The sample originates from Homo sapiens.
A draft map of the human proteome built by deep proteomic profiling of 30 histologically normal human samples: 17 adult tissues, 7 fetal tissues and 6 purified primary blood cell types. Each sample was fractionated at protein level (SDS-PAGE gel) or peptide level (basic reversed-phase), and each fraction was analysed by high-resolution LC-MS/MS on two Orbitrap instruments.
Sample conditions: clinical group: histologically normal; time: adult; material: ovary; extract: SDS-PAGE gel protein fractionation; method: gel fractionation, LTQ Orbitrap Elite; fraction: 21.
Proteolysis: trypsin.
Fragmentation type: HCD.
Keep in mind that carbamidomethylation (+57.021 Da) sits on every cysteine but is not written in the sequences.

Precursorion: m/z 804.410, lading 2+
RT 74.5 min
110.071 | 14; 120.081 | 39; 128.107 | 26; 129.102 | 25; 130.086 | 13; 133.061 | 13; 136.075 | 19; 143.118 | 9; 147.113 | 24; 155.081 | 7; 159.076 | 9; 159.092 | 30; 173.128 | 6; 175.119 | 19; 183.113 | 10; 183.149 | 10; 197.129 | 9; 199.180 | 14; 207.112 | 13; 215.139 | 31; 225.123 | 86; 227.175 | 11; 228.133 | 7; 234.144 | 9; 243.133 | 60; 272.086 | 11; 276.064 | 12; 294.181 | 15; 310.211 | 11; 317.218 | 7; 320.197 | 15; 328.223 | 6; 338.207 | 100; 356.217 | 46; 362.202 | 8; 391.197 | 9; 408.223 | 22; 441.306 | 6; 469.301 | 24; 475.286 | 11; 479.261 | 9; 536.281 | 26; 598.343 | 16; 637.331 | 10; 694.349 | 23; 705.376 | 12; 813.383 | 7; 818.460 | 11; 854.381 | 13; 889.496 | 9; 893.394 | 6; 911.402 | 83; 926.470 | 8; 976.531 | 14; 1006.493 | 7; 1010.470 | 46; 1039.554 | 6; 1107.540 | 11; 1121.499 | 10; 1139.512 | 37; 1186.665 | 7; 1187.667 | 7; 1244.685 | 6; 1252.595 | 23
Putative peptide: [+42.0106]-LSLLEVGCGTGANFK
Match confidence: 0.99
Mods: acetylation on the N-terminus | Explained intensity: 71% | Bond coverage: 13 of 14 | Protein match: Thiol S-methyltransferase TMT1A (TMT1A, Q9H8H3) | Location: 72-86 | Organism: Homo sapiens | Order taken from the database: L1-S2
Peak identities:
120.081	immonium F
128.107	a1
129.102	y1-18
130.086	y1-17
147.113	y1
159.076	internal GT
199.180	internal LL-28
215.139	a2
225.123	b2-18
227.175	internal LL
243.133	b2
294.181	y2
328.223	a3
338.207	b3-18
356.217	b3
391.197	y3-17
408.223	y3
441.306	a4
469.301	b4
479.261	y4
536.281	y5
598.343	b5
637.331	y6
694.349	y7
854.381	y8
893.394	y9-18
911.402	y9
1010.470	y10
1121.499	y11-18
1139.512	y11
1252.595	y12